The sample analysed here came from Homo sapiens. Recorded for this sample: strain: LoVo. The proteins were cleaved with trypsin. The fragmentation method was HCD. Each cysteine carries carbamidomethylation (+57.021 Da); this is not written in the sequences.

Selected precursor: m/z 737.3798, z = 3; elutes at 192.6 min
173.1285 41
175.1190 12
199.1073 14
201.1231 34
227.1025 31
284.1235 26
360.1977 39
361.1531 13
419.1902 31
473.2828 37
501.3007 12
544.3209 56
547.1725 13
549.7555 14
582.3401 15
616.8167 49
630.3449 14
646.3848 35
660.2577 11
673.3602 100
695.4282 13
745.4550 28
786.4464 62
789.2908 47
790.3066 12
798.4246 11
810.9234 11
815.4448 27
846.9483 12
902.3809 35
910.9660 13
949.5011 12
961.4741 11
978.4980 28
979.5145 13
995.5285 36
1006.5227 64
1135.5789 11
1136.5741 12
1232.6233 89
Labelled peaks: y1+ +R 175.1190, y3+ +AN 360.1977, y4+ +L 473.2828, y5+ +A 544.3209, y6+ +E 673.3602, y7+ +L 786.4464, y8+ +Y 949.5011, y9+ +G 1006.5227, y10+ +E 1135.5789, y11+ +P 1232.6233, y11++ 616.8167, b7+ 815.4448, b8+ +Y 978.4980, b17++ 961.4741, b7-NH3+ 798.4246, PE-CO internal 199.1073, PE internal 227.1025, PEG internal 284.1235, TMQ internal 361.1531, y10+ iso1 1136.5741
Putative IDs:
* [Carbamyl]-KLGLTMQYPEGYLEALANR 99%
Theoretical neutral mass: 2209.1201 Da | Bond coverage: 12 of 18 | Protein match: E3 ubiquitin-protein ligase UHRF1 (UHRF1, Q96T88) | Protein positions: 600-618 | Organism: Homo sapiens